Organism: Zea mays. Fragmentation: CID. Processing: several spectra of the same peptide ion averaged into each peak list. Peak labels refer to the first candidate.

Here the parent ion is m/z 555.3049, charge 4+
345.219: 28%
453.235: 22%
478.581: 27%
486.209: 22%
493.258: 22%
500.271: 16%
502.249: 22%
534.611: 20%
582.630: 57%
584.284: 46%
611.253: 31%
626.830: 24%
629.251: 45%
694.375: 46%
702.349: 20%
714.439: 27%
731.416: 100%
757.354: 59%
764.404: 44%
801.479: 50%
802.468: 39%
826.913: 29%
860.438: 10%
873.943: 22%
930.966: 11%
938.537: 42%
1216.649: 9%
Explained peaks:
714.44	y6
801.48	y7
938.54	y8
731.42	y13++
694.38	y19+++
629.25	b6
757.35	b7
584.28	b11++
502.25	b14+++
582.63	b16+++
611.25	b6-H2O
Possible identities:
1) HAFESGKPEALLHSLQNIVK: 0.90
Formula: C100H160N28O29
Intensity explained: 59%
Bond coverage: 8 of 19